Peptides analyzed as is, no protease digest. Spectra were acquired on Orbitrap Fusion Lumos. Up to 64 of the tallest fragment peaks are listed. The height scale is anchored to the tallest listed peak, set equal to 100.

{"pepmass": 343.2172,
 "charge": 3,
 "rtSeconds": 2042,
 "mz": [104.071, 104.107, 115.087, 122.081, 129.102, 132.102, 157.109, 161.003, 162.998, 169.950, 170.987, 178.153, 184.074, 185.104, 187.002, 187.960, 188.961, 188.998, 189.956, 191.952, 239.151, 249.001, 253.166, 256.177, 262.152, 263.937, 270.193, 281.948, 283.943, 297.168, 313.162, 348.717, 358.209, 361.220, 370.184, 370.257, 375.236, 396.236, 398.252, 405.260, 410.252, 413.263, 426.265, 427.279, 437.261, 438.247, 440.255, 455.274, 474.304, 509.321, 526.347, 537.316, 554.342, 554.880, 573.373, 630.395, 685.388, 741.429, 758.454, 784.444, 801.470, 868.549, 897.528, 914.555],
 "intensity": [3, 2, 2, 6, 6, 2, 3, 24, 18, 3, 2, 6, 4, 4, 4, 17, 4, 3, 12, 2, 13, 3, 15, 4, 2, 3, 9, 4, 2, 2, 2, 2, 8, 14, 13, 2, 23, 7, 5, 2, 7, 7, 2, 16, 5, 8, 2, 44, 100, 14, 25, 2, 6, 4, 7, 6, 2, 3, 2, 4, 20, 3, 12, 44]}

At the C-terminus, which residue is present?
Residue: leucine or isoleucine (L/I).

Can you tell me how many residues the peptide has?
Its length is 9 residues.

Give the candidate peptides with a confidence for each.
- IRQGVVRSL | 99%

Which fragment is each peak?
y1+: 132.102
b2-NH3+: 253.166
internal VR: 256.177
b2+: 270.193
y3-NH3+: 358.209
a3+: 370.257
y3+: 375.236
b3+: 398.252
b7++: 405.260
a4+: 427.279
b4-H2O+: 437.261
b4-NH3+: 438.247
b4+: 455.274
y4+: 474.304
a5+: 526.347
b5-NH3+: 537.316
b5+: 554.342
y5+: 573.373
y6+: 630.395
y7-NH3+: 741.429
y7+: 758.454
y8-NH3+: 897.528
y8+: 914.555

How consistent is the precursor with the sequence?
Taking 343.2172 as the calculated m/z, the error equals 0.0 ppm.

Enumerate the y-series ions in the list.
y1, y3, y4, y5, y6, y7 and y8.